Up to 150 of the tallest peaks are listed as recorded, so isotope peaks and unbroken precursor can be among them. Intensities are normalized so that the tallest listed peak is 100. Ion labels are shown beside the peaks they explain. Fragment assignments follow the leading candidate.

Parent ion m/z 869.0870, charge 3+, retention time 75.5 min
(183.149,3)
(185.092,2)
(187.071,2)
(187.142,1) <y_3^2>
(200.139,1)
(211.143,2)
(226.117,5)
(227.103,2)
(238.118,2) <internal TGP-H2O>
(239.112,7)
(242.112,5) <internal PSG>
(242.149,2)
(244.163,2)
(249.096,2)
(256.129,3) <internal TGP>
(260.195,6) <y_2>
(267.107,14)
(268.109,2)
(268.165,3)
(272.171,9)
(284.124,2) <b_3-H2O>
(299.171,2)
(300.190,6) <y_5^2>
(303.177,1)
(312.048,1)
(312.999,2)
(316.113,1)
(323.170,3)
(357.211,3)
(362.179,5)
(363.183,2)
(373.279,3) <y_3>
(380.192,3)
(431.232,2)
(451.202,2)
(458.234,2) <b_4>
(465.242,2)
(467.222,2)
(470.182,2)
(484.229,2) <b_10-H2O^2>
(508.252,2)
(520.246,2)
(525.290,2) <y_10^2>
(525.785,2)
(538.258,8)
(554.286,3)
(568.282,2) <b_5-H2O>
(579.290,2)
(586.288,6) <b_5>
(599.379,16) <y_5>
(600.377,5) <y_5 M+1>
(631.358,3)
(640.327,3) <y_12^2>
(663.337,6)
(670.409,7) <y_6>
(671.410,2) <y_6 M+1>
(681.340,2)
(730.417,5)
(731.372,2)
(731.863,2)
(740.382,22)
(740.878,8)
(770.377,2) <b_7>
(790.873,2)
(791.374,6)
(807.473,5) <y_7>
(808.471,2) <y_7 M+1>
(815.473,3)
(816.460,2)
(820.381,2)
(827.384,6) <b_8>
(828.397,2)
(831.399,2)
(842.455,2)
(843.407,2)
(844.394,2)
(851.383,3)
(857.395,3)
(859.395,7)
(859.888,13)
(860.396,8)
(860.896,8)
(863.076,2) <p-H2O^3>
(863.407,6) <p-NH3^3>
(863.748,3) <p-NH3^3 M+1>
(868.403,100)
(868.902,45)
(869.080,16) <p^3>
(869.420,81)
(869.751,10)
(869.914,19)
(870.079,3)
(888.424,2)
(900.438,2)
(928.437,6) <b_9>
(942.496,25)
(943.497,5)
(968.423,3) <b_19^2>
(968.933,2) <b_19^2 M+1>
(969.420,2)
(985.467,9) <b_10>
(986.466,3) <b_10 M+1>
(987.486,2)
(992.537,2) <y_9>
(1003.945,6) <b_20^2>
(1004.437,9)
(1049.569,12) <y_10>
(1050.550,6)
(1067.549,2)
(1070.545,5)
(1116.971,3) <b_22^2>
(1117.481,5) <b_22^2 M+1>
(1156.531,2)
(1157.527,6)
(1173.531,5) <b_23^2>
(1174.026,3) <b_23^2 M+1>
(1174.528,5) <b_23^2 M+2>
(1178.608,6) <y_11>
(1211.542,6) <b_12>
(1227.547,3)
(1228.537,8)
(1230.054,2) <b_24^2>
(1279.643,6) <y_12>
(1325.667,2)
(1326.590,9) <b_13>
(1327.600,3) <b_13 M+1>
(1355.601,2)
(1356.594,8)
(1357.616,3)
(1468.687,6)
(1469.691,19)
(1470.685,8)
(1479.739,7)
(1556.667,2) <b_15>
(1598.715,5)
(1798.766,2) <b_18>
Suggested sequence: EATRQPSGTGPEDTEGGQHAPELLK
P(correct): 99%
Mods: none; Chemical formula: C108H173N33O42; Explained intensity: 26%; Cleavages seen: 17 of 24; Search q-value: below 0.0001; Measured neutral mass: 2604.239 Da; Order taken from the database: E1-R4, P6-S7, P11-E12, G17-Q18, P21-E22

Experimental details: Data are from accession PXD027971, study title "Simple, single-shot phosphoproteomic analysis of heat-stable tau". The study's record names Macaca mulatta and Rattus norvegicus. The sample: material: dorsolateral prefrontal cortex; time: 25.3 years of age; age group: aged; extract: heat-stable fraction, total lysate (unenriched). Digest: trypsin. The data come from Q Exactive.